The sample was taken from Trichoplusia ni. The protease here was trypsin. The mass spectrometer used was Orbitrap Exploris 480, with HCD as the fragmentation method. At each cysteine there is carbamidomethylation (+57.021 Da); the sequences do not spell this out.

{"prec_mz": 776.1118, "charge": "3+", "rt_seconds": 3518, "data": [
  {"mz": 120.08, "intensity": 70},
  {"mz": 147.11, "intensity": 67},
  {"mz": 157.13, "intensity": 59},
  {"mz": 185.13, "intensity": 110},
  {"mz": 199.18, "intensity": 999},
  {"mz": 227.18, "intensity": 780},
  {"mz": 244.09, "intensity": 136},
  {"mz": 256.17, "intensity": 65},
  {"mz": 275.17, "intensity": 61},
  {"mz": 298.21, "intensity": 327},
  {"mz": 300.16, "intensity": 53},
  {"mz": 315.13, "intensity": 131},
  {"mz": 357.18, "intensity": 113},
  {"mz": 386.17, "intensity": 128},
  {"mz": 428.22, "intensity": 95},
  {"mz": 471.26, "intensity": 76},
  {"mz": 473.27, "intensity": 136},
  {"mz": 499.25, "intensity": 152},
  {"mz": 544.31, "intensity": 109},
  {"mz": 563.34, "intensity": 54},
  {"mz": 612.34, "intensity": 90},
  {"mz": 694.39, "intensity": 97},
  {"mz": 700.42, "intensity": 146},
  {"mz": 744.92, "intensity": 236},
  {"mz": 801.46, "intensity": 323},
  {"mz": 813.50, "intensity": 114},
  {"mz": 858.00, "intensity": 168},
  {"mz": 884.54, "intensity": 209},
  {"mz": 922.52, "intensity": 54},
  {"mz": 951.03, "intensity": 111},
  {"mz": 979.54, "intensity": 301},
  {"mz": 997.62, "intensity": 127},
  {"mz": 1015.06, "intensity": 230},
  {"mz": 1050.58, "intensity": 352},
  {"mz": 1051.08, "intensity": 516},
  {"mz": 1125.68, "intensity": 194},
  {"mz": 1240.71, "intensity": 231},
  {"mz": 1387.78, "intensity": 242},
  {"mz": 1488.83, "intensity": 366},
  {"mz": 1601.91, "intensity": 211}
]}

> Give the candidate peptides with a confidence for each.
ILAAGGEILTFDQLALRAPTGAK [secure]

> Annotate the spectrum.
120.08 = imm. F | 147.11 = y1 | 157.13 = LA-CO internal | 185.13 = LA internal | 199.18 = a2 | 227.18 = b2 | 244.09 = DQ internal | 256.17 = LAA internal | 275.17 = y3 | 298.21 = b3 | 300.16 = GEI internal | 315.13 = AGGE internal | 357.18 = DQL internal | 428.22 = DQLA internal | 473.27 = y5 | 544.31 = y6 | 563.34 = y11^2 | 612.34 = b7 | 694.39 = y13^2 | 700.42 = y7 | 744.92 = y14^2 | 801.46 = y15^2 | 813.50 = y8 | 858.00 = y16^2 | 884.54 = y9 | 922.52 = y17^2 | 951.03 = y18^2 | 979.54 = y19^2 | 997.62 = y10 | 1015.06 = y20^2 | 1050.58 = y21^2 | 1051.08 = y21^2 isotope | 1125.68 = y11 | 1240.71 = y12 | 1387.78 = y13 | 1488.83 = y14 | 1601.91 = y15

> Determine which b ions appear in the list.
b2, b3 and b7.

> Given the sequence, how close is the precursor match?
By calculation the m/z is 776.1092, which means an error of +3.4 ppm.